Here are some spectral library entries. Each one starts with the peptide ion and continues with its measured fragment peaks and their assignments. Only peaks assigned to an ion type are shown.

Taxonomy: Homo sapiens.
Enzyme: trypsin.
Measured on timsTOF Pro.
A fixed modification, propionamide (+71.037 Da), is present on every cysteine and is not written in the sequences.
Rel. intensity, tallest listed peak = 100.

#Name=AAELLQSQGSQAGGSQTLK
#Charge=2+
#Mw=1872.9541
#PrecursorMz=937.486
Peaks
272.126 = 20% <b3>;
361.246 = 16% <y3>;
385.211 = 39% <b4>;
401.179 = 9% <int. QSQG>;
498.292 = 100% <b5>;
576.339 = 13% <y5>;
609.330 = 8% <b6-NH3>;
626.352 = 56% <b6>;
633.355 = 14% <y6>;
688.844 = 17% <y14 2+>;
690.382 = 70% <y7>;
695.373 = 17% <b7-H2O>;
713.382 = 41% <b7>;
745.381 = 12% <y15 2+>;
761.415 = 61% <y8>;
823.430 = 14% <b8-H2O>;
824.421 = 14% <b8-NH3>;
841.445 = 41% <b8>;
866.445 = 20% <y17 2+>;
889.475 = 28% <y9>;
898.463 = 19% <b9>;
928.475 = 26% <precursor-H2O 2+>;
976.500 = 17% <y10>;
985.497 = 11% <b10>;
1033.524 = 91% <y11>;
1113.545 = 9% <b11>;
1114.543 = 10% <b11 13C>;
1144.557 = 9% <y12-NH3>;
1161.581 = 30% <y12>;
1184.576 = 12% <b12>;
1248.616 = 78% <y13>;
1359.652 = 6% <y14-NH3>;
1376.668 = 35% <y14>
END
Match confidence: almost certain, 99%

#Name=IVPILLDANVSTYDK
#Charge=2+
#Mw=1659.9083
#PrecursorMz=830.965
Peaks
310.215 = 5% <b3>;
324.231 = 50% <int. PIL>;
437.314 = 20% <int. PILL>;
613.283 = 14% <y5>;
716.374 = 8% <y13-NH3 2+>;
724.887 = 100% <y13 2+>;
774.426 = 6% <y14 2+>;
826.405 = 6% <y7>;
897.436 = 10% <y8>;
1012.472 = 58% <y9>;
1125.542 = 17% <y10>;
1126.551 = 19% <y10 13C>;
1238.627 = 25% <y11>
END
Match confidence: almost certain, 99%

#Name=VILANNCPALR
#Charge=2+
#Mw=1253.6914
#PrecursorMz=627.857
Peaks
213.160 = 7% <b2>;
326.244 = 15% <b3>;
397.282 = 4% <b4>;
403.140 = 4% <int. NNC>;
413.216 = 3% <int. LANN>;
456.292 = 30% <y4>;
513.263 = 6% <y9-NH3 2+>;
521.778 = 12% <y9 2+>;
578.315 = 4% <y10 2+>;
613.317 = 4% <y5-NH3>;
630.340 = 40% <y5>;
744.383 = 36% <y6>;
841.399 = 9% <y7-NH3>;
858.423 = 63% <y7>;
912.437 = 6% <y8-NH3>;
929.460 = 100% <y8>;
1025.516 = 12% <y9-NH3>;
1042.547 = 66% <y9>
END
Match confidence: almost certain, 99%

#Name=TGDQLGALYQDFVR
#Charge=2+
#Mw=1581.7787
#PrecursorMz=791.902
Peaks
274.104 = 16% <b3>;
274.189 = 3% <y2>;
301.112 = 4% <int. GDQ>;
374.168 = 4% <a4>;
384.154 = 5% <b4-H2O>;
385.136 = 5% <b4-NH3>;
402.163 = 36% <b4>;
421.258 = 9% <y3>;
487.250 = 17% <a5>;
497.234 = 9% <b5-H2O>;
498.226 = 11% <b5-NH3>;
515.247 = 32% <b5>;
536.280 = 17% <y4>;
554.257 = 10% <b6-H2O>;
555.244 = 7% <b6-NH3>;
572.268 = 8% <b6>;
615.312 = 7% <a7>;
625.292 = 12% <b7-H2O>;
626.286 = 9% <b7-NH3>;
643.305 = 19% <b7>;
655.345 = 5% <y11 2+>;
664.341 = 21% <y5>;
728.395 = 6% <a8>;
738.375 = 5% <b8-H2O>;
739.368 = 4% <b8-NH3>;
756.389 = 13% <b8>;
782.894 = 7% <precursor-H2O 2+>;
783.386 = 7% <precursor-NH3 2+>;
827.403 = 49% <y6>;
919.452 = 7% <b9>;
940.486 = 35% <y7>;
1011.524 = 25% <y8>;
1068.544 = 100% <y9>;
1181.626 = 22% <y10>
END
Match confidence: almost certain, 99%

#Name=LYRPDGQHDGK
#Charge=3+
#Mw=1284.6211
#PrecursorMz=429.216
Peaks
321.157 = 17% <y6 2+>;
456.223 = 36% <y4>;
496.740 = 24% <y9-NH3 2+>;
505.249 = 25% <y9 2+>;
567.251 = 19% <y5-NH3>;
578.264 = 23% <y10-NH3 2+>;
578.769 = 32% <y10-NH3 2+ 13C>;
579.268 = 35% <y10-NH3 2+ 13C2>;
586.774 = 100% <y10 2+>;
702.355 = 47% <b6>;
802.422 = 33% <a7>;
830.417 = 49% <b7>
END
Match confidence: almost certain, 98%

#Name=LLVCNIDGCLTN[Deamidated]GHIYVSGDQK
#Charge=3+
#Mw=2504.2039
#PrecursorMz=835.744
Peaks
227.176 = 19% <b2>;
275.170 = 17% <y2>;
289.097 = 7% <int. CN>;
326.243 = 26% <b3>;
388.165 = 11% <int. VCN>;
500.288 = 14% <b4>;
534.249 = 31% <y5>;
552.282 = 23% <y10 2+>;
597.307 = 8% <b5-NH3>;
609.794 = 22% <y11 2+>;
614.330 = 30% <b5>;
633.320 = 17% <y6>;
660.316 = 14% <y12 2+>;
660.814 = 14% <y12 2+ 13C>;
710.390 = 26% <b6-NH3>;
716.862 = 15% <y13 2+>;
727.334 = 43% <y19 3+>;
727.422 = 32% <b6>;
760.355 = 54% <y20 3+>;
796.387 = 36% <y7>;
798.048 = 15% <y21 3+>;
803.871 = 13% <y14 2+>;
829.746 = 8% <precursor-H2O 3+>;
830.069 = 8% <precursor-NH3 3+>;
832.394 = 36% <y15 2+>;
842.438 = 10% <b7>;
889.906 = 99% <y16 2+>;
909.467 = 9% <y8>;
937.434 = 10% <y17-H2O 2+>;
946.447 = 30% <y17 2+>;
946.954 = 41% <y17 2+ 13C>;
994.967 = 13% <y18-NH3 2+>;
1003.468 = 51% <y18 2+>;
1046.525 = 7% <y9>;
1081.482 = 10% <y19-H2O 2+>;
1090.491 = 100% <y19 2+>;
1103.546 = 10% <y10>;
1140.022 = 73% <y20 2+>;
1218.575 = 9% <y11>;
1319.634 = 7% <y12>
END
Match confidence: almost certain, 99%